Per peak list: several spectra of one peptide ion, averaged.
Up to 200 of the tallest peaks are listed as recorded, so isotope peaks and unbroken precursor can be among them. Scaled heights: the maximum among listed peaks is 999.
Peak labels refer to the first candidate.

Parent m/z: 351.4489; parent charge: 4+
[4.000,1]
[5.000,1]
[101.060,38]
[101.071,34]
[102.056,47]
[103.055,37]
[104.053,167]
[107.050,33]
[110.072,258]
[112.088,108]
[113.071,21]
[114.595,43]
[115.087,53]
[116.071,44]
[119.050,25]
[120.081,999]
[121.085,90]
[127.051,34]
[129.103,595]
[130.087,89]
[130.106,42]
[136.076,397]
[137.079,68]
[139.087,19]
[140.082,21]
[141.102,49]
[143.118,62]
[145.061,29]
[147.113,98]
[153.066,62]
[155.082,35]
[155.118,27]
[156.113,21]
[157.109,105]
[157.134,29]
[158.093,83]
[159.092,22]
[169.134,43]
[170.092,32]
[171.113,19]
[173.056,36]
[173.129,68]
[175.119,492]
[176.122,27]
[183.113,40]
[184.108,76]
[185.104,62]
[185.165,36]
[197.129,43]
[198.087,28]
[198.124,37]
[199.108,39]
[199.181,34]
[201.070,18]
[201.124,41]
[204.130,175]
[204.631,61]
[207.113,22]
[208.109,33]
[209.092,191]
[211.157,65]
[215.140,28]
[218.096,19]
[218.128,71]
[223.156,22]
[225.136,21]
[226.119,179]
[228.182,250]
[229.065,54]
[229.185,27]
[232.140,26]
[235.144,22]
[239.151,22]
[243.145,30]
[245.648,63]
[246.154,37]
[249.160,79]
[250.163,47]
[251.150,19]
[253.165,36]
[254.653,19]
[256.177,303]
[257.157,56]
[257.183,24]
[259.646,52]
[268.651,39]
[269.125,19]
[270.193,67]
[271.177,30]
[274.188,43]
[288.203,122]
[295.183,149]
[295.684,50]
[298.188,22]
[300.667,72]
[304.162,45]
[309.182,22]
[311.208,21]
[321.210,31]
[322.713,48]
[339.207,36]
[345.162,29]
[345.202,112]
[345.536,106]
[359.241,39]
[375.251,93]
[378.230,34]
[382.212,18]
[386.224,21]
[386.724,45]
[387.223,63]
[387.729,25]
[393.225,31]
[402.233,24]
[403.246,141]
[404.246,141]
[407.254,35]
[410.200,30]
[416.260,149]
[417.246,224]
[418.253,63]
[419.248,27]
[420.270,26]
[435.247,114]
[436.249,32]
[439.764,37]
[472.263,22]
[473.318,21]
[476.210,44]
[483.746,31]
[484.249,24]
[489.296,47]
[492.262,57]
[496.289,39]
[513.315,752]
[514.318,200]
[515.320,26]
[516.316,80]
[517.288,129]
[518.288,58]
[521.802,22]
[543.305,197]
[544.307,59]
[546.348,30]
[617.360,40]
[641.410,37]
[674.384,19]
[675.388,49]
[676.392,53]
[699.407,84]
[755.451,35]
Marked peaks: 175.119 = y1 +R | 288.203 = y2 +L | 359.241 = y3 +A | 416.260 = y4 +G | 513.315 = y5 +P | 641.410 = y6 +K | 321.210 = y6++ | 755.451 = y7 +N | 378.230 = y7++ | 256.177 = b2 +RV | 403.246 = b3 +F | 517.288 = b4 +N | 157.109 = y1-H2O | 158.093 = y1-NH3 | 270.193 = y2-H2O | 271.177 = y2-NH3 | 496.289 = y5-NH3 | 492.262 = y9-NH3++ | 239.151 = b2-NH3 | 120.081 = b2-NH3++ | 386.224 = b3-NH3 | 228.182 = a2 | 375.251 = a3 | 489.296 = a4 | 155.082 = PG internal | 226.119 = PGA internal | 243.145 = NK internal | 339.207 = PGAL internal | 104.053 = immonium M | 112.088 = immonium R-NH3 | 176.122 = y1 iso1 | 229.185 = a2 iso1 | 257.183 = b2 iso1 | 514.318 = y5 iso1 | 515.320 = y5 iso2 | 518.288 = b4 iso1
Possible sequences:
#1 RVFNMNKPGALR (confidence 99%)
Share of listed intensity explained: 43%
Protein: Uridylate kinase (pyrH, P0A7E9)
Residues: 216-227
Species: Escherichia coli

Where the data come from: Sample origin: Escherichia coli. MS/MS fragmentation: HCD.